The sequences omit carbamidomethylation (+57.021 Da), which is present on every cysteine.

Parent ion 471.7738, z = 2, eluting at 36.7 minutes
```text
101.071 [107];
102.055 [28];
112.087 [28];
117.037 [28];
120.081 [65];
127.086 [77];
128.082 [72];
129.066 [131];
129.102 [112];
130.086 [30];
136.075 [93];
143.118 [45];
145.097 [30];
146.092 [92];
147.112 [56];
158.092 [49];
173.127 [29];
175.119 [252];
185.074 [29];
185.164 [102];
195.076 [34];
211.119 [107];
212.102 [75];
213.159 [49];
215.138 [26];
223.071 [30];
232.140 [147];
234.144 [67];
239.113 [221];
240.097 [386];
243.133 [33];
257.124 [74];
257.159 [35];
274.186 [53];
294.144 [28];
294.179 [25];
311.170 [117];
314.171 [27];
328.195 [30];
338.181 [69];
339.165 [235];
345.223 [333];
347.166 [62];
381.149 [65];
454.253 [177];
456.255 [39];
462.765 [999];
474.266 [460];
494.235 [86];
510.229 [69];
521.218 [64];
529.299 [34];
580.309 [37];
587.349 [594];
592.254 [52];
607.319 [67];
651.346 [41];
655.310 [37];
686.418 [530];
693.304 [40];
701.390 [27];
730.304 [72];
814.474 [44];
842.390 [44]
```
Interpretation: QQVLEAVR, 0.99
Explained intensity: 67%; Measured neutral mass: 941.533 Da; Residues whose order the peaks leave open: none
Peak labels: 101.071 (a(1)), 102.055 (imm(E)), 112.087 (imm(R-NH3)), 158.092 (y(1)-NH3), 175.119 (y(1)), 185.164 (VL-CO internal), 213.159 (VL internal), 215.138 (LE-CO internal), 239.113 (b(2)-H2O), 240.097 (b(2)-NH3), 243.133 (LE internal), 257.124 (b(2)), 257.159 (y(2)-NH3), 274.186 (y(2)), 294.179 (y(5)²⁺), 314.171 (LEA internal), 328.195 (a(3)), 338.181 (b(3)-H2O), 339.165 (b(3)-NH3), 345.223 (y(3)), 456.255 (y(4)-H2O), 462.765 (prec-H2O²⁺), 474.266 (y(4)), 580.309 (b(5)-H2O), 587.349 (y(5)), 651.346 (b(6)-H2O), 686.418 (y(6)), 814.474 (y(7))

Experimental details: Taxonomy: Marchantia polymorpha. Digest: trypsin. Acquisition: HCD on Q Exactive Plus.